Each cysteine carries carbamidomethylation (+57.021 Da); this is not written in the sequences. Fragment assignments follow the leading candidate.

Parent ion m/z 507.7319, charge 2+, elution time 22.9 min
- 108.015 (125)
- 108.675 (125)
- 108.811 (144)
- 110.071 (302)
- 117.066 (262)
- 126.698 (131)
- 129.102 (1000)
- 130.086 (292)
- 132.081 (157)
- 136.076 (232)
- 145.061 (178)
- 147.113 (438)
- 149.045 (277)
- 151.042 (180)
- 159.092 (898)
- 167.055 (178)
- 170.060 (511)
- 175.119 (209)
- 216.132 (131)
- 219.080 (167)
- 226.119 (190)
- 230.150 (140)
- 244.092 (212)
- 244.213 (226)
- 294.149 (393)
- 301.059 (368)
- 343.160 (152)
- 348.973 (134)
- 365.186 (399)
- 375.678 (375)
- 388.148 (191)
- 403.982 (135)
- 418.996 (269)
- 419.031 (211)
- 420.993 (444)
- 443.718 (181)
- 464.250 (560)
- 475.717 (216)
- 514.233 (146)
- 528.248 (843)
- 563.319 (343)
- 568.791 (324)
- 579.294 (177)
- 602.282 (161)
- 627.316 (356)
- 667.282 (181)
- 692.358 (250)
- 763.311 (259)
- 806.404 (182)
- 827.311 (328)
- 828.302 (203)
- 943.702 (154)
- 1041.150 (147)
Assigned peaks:
117.066 a2
129.102 y1-18
130.086 y1-17
136.076 Imm-Y
145.061 b2
147.113 y1
230.150 y2-64
294.149 y2
343.160 internal NEV
365.186 y3
388.148 b4
464.250 y4-64
528.248 y4
563.319 y5-64
627.316 y5
692.358 y6-64
806.404 y7-64
Proposed peptide: GSNEVYAM[+15.9949]K
Assignment confidence: 0.99
Mods: oxidation on M8
Formula: C42H67N11O16S
Explained intensity: 42%
Bonds covered: 6 of 8
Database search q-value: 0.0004
Taxon: Entamoeba histolytica
Residues whose order the peaks leave open: G1-S2, N3-E4

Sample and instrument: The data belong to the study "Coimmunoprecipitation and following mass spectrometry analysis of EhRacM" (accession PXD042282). Sample source (organism): Entamoeba histolytica HM-1:IMSS. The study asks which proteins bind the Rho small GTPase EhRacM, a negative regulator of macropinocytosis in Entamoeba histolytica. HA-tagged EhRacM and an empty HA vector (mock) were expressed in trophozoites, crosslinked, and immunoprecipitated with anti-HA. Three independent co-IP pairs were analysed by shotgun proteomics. Experimental condition: strain: HM-1:IMSS; material: trophozoites; genotype: HA-EhRacM overexpression; treatment: DSP crosslinking; medium: BIS medium; extract: anti-HA co-immunoprecipitation eluate. The protein sample was treated with trypsin for digestion. Spectra from Orbitrap Fusion Lumos.